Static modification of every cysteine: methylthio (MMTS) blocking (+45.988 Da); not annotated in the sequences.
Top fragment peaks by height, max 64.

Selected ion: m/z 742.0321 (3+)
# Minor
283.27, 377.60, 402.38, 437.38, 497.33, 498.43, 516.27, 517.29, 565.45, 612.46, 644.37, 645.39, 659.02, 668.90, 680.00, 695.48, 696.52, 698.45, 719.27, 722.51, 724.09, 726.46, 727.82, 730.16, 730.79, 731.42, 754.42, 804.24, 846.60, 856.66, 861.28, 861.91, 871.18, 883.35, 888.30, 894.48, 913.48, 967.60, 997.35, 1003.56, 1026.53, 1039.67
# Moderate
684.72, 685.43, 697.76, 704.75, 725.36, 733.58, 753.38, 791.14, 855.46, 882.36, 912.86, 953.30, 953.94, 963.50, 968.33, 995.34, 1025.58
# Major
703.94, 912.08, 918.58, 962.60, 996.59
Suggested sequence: DGKTLEDELEVIEGMKFDR, secure
Mods: none
Theoretical neutral mass: 2223.0729 Da
Error: +0.7 ppm
Explained intensity: 45%
Bonds covered: 15 of 18
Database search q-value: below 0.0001
Source protein: Heat shock protein 60 (BEMITA_LOCUS8461, A0A7S5HG04)
Residues: 201-219
Explained peaks: y3 = 437.38, b5-18 = 497.33, y10(2+) = 612.46, b6 = 644.37, y11(2+) = 668.90, y5 = 696.52, y18(3+) = 703.94, b13-17(2+) or b13-18(2+) = 727.82, y12(2+) = 733.58, y6 = 753.38, y6 isotope = 754.42, y13(2+) = 791.14, y14(2+) = 855.46, y7 = 882.36, y7 isotope = 883.35, b8 = 888.30, b16(2+) = 894.48, y15(2+) = 912.08, y16(2+) = 962.60, b17(2+) = 968.33, y8 = 995.34, b18(2+) = 1025.58

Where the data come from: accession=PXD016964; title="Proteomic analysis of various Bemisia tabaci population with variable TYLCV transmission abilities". This one is from Bemisia tabaci. Experimental condition: material: whole adult insects; medium: cotton seedlings. Proteolytic enzyme: trypsin. Data acquired on LTQ Orbitrap Velos. Expect fragment mass errors of up to 0.5 m/z.